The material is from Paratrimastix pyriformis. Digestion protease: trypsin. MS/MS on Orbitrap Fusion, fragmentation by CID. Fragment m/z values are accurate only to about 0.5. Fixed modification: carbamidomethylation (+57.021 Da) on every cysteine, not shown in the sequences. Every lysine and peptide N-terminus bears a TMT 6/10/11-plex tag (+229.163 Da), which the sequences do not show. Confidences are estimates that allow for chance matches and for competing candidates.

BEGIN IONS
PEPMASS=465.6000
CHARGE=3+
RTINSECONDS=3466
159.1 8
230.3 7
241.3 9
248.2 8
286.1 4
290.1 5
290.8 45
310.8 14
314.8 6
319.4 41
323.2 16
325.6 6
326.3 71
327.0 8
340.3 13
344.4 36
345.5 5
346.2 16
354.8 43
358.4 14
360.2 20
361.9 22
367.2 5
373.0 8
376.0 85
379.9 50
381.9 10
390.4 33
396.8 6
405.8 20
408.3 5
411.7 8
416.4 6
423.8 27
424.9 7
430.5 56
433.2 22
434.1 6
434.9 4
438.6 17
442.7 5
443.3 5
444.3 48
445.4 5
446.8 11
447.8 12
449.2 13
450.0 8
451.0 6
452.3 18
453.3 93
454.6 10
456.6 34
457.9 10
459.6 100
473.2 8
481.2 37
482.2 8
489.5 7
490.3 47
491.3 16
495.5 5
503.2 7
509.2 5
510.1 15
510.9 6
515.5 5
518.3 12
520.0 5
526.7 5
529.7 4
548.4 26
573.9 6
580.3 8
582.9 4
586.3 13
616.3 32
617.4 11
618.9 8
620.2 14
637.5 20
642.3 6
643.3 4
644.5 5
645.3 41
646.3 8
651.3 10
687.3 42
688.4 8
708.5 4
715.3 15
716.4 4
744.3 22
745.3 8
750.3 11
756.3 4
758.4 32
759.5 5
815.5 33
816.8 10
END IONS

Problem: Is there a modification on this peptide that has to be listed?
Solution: No, nothing to report.

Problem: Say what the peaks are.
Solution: [(360.2, "y3 +QGR"), (645.3, "y5 +WV"), (323.2, "y5++"), (744.3, "y6 +V"), (373.0, "y6++"), (815.5, "y7 +A"), (408.3, "y7++"), (457.9, "y8++ +V"), (344.4, "b1 +N"), (481.2, "b2 +H"), (241.3, "b2++"), (580.3, "b3 +V"), (290.8, "b3++"), (651.3, "b4 +A"), (326.3, "b4++"), (750.3, "b5 +V"), (376.0, "b5++"), (518.3, "b7++ +WV"), (453.3, "a2"), (159.1, "imm W"), (482.2, "b2 13C"), (646.3, "y5 13C"), (745.3, "y6 13C")]

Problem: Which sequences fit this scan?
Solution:
1) NHVAVWVQGR (98%)

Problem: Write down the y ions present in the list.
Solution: y3, y5, y6, y7 and y8.

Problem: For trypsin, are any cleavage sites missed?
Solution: No missed sites.

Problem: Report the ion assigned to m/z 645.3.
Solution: What appears at m/z 645.3 is y5, namely the last 5 residues (WVQGR), charge 1+.

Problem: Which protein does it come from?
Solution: Guanine deaminase (PAPYR_11697, A0ABQ8U5Z1), residues 471 to 480.